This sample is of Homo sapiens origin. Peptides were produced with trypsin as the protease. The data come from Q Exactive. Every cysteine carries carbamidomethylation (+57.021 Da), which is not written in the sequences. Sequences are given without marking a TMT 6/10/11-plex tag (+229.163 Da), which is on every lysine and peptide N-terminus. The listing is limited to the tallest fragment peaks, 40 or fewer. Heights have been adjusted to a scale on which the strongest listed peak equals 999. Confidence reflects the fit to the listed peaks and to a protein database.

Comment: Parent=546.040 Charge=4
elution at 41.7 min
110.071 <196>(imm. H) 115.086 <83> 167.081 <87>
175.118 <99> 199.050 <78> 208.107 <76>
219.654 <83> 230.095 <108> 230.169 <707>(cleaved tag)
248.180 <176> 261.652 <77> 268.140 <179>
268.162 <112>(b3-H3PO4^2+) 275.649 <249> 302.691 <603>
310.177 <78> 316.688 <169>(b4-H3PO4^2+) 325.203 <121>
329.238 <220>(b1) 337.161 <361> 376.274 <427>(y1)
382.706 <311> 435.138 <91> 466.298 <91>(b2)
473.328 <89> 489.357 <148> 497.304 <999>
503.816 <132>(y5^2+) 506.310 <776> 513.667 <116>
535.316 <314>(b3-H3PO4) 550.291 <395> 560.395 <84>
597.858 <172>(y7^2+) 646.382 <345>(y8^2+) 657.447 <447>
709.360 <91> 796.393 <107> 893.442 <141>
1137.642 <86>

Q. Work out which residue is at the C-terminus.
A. Lysine, written K.

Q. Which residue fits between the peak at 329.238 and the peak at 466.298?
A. Subtraction gives 137.060, which matches the residue mass of histidine (H) (137.059).

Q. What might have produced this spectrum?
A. VHS[Phospho]PCPTSGSEKK
How sure: 99%

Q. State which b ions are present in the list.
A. b1 and b2.